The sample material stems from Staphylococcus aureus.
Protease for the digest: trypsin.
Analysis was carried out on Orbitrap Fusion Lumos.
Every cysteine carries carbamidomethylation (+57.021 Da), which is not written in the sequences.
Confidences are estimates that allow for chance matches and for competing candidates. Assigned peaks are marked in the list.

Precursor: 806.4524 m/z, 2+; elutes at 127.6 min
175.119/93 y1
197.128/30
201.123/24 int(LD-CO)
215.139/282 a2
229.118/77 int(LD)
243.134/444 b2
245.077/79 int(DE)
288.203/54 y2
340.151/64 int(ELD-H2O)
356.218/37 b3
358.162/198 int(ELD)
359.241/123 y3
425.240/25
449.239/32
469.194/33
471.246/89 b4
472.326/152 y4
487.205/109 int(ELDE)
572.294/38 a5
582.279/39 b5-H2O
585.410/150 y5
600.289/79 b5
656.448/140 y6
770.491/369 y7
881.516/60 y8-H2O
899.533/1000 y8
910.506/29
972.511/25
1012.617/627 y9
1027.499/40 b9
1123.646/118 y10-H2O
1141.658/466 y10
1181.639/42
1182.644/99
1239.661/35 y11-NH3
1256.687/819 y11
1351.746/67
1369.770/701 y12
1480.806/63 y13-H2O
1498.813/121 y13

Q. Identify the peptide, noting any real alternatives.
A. IELDEIENAILAIR
Certainty: 99%
Next best: -

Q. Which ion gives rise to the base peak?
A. What appears at m/z 899.533 is y8, namely the last 8 residues (ENAILAIR), charge 1+.

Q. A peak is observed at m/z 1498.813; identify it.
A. The peak at m/z 1498.813 is y13: the last 13 residues (ELDEIENAILAIR), charge 1+.

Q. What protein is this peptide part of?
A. Putative long chain fatty acid-CoA ligase VraA (CV021_03760, A0A7Z1N5C0), residues 1839 to 1852; it is shared, with other genes numbering 18.

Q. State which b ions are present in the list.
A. b2, b3, b4, b5 and b9.